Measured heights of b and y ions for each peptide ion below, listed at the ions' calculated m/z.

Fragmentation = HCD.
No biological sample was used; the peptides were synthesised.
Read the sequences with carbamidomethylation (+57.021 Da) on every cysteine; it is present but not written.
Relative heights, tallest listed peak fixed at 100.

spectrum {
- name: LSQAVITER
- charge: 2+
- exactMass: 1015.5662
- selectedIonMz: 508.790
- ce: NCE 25
175.119 | 4% y1
201.123 | 21% b2
259.650 | 2% y4²⁺
304.162 | 6% y2
309.184 | 2% y5²⁺
329.182 | 14% b3
400.219 | 36% b4
405.209 | 38% y3
408.732 | 42% y7²⁺
452.248 | 18% y8²⁺
499.287 | 18% b5
518.293 | 82% y4
612.372 | 3% b6
617.362 | 71% y5
688.399 | 100% y6
816.457 | 46% y7
903.489 | 36% y8
}

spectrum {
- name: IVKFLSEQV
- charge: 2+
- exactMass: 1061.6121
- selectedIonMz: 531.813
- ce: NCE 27
118.086 | 30% y1
213.160 | 63% b2
246.145 | 37% y2
341.255 | 8% b3
375.187 | 3% y3
409.245 | 11% b7²⁺
462.219 | 15% y4
473.274 | 23% b8²⁺
475.271 | 2% y8²⁺
488.323 | 18% b4
575.304 | 4% y5
601.407 | 33% b5
688.439 | 9% b6
722.372 | 9% y6
817.482 | 33% b7
850.467 | 100% y7
945.540 | 24% b8
949.535 | 22% y8
}

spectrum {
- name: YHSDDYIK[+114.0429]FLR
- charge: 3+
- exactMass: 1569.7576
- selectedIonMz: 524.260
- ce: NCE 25
175.119 | 14% y1
288.203 | 16% y2
301.130 | 21% b2
339.208 | 32% y4²⁺
388.162 | 2% b3
391.143 | 2% b6²⁺
395.750 | 19% y5²⁺
435.271 | 65% y3
447.685 | 3% b7²⁺
477.282 | 15% y6²⁺
503.188 | 4% b4
534.795 | 4% y7²⁺
568.754 | 13% b8²⁺
618.215 | 29% b5
635.825 | 14% y9²⁺
642.288 | 3% b9²⁺
677.409 | 100% y4
698.830 | 3% b10²⁺
704.354 | 7% y10²⁺
781.279 | 80% b6
790.493 | 11% y5
894.363 | 37% b7
}

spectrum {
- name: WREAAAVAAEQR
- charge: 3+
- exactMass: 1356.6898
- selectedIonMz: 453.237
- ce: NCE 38
175.119 | 31% y1
252.132 | 2% y4²⁺
303.178 | 53% y2
343.188 | 6% b2
428.227 | 3% b8²⁺
432.220 | 28% y3
472.230 | 5% b3
503.257 | 65% y4
543.267 | 13% b4
574.294 | 100% y5
586.313 | 23% y11²⁺
614.305 | 39% b5
673.363 | 11% y6
685.342 | 92% b6
744.400 | 3% y7
784.410 | 16% b7
855.447 | 4% b8
}

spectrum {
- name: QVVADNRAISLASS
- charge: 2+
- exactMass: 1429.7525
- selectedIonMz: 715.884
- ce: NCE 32
106.050 | 10% y1
193.082 | 50% y2
228.134 | 73% b2
264.119 | 11% y3
327.203 | 22% b3
377.203 | 5% y4
398.240 | 5% b4
427.728 | 5% b8²⁺
464.235 | 5% y5
484.270 | 5% b9²⁺
527.786 | 20% b10²⁺
663.362 | 3% b13²⁺
783.411 | 4% b7
804.457 | 4% y8
854.448 | 9% b8
918.500 | 37% y9
967.532 | 23% b9
1033.527 | 22% y10
1054.564 | 18% b10
1104.564 | 57% y11
1167.648 | 13% b11
1203.633 | 100% y12
1238.685 | 14% b12
1302.701 | 4% y13
}

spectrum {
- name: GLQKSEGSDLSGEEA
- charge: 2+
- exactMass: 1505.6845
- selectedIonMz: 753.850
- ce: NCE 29
171.113 | 34% b2
219.098 | 56% y2
299.171 | 30% b3
348.140 | 11% y3
405.162 | 16% y4
427.266 | 11% b4
451.714 | 23% b9²⁺
492.194 | 24% y5
508.256 | 11% b10²⁺
514.298 | 18% b5
551.772 | 19% b11²⁺
580.283 | 11% b12²⁺
605.278 | 10% y6
643.341 | 41% b6
644.804 | 8% b13²⁺
709.326 | 12% b14²⁺
787.394 | 25% b8
902.421 | 100% b9
1015.505 | 85% b10
1102.537 | 57% b11
1159.559 | 36% b12
1208.528 | 14% y12
1288.602 | 48% b13
}

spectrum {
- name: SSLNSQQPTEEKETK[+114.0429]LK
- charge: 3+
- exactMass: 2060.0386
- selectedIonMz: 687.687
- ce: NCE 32
147.113 | 8% y1
175.071 | 25% b2
260.197 | 11% y2
288.155 | 5% b3
402.198 | 6% b4
430.764 | 2% y6²⁺
489.230 | 5% b5
495.285 | 4% y7²⁺
502.335 | 8% y3
559.806 | 4% y8²⁺
603.382 | 15% y4
610.330 | 9% y9²⁺
617.289 | 2% b6
658.856 | 100% y10²⁺
722.886 | 10% y11²⁺
732.425 | 19% y5
786.915 | 10% y12²⁺
830.431 | 59% y13²⁺
860.520 | 15% y6
887.453 | 69% y14²⁺
943.995 | 15% y15²⁺
989.563 | 17% y7
1118.605 | 8% y8
1219.653 | 9% y9
1316.706 | 85% y10
1444.764 | 4% y11
}

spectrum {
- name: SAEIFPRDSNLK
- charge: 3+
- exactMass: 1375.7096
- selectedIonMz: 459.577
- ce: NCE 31
147.113 | 26% y1
159.076 | 52% b2
260.197 | 8% y2
288.119 | 11% b3
366.704 | 1% y6²⁺
415.230 | 34% y7²⁺
461.272 | 12% y4
488.764 | 51% y8²⁺
545.306 | 55% y9²⁺
576.299 | 1% y5
609.828 | 100% y10²⁺
645.346 | 27% y11²⁺
732.400 | 2% y6
829.453 | 34% y7
976.521 | 19% y8
1089.605 | 2% y9
}

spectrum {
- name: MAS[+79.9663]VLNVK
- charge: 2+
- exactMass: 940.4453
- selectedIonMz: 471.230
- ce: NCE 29
147.113 | 43% y1
203.085 | 61% b2
246.181 | 27% y2
360.224 | 48% y3
370.083 | 8% b3
405.710 | 6% y7²⁺
473.308 | 100% y4
572.377 | 41% y5
739.375 | 54% y6
810.412 | 20% y7
}

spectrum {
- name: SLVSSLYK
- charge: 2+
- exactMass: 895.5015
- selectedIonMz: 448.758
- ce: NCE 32
147.113 | 10% y1
201.123 | 50% b2
300.192 | 2% b3
310.176 | 44% y2
387.224 | 7% b4
423.260 | 6% y3
510.292 | 15% y4
597.324 | 60% y5
696.393 | 100% y6
809.477 | 2% y7
}

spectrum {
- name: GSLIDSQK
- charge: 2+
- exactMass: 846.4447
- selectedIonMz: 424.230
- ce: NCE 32
145.061 | 17% b2
147.113 | 22% y1
258.145 | 27% b3
275.171 | 12% y2
295.661 | 1% y5²⁺
352.203 | 2% y6²⁺
362.203 | 46% y3
371.229 | 3% b4
477.230 | 88% y4
573.288 | 5% b6
590.314 | 100% y5
703.398 | 27% y6
}

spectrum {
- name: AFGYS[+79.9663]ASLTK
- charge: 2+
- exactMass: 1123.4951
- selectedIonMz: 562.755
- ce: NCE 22
147.113 | 7% y1
219.113 | 39% b2
248.160 | 6% y2
276.134 | 9% b3
361.245 | 2% y3
439.198 | 3% b4
448.277 | 4% y4
453.702 | 12% y8²⁺
519.314 | 4% y5
527.236 | 38% y9²⁺
686.312 | 13% y6
849.375 | 8% y7
906.397 | 100% y8
1053.465 | 2% y9
}

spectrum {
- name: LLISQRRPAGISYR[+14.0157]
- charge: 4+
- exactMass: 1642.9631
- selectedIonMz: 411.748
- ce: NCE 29
189.135 | 4% y1
227.175 | 4% b2
352.198 | 1% y2
435.578 | 7% y11³⁺
439.230 | 4% y3
467.267 | 5% y8²⁺
473.272 | 97% y12³⁺
510.967 | 100% y13³⁺
546.835 | 3% b10²⁺
609.336 | 1% y5
777.425 | 3% y7
}

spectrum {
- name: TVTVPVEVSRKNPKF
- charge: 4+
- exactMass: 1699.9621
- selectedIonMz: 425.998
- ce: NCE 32
166.086 | 16% y1
201.123 | 77% b2
294.181 | 10% y2
302.171 | 26% b3
325.863 | 2% y8³⁺
391.234 | 27% y3
395.240 | 1% y6²⁺
401.239 | 29% b4
434.251 | 49% y11³⁺
438.756 | 19% y7²⁺
488.290 | 41% y8²⁺
498.292 | 12% b5
505.277 | 4% y4
534.806 | 5% b10²⁺
552.812 | 99% y9²⁺
602.346 | 37% y10²⁺
633.372 | 3% y5
650.872 | 100% y11²⁺
700.406 | 4% y12²⁺
876.505 | 8% y7
975.573 | 4% y8
1104.616 | 10% y9
1203.684 | 2% y10
}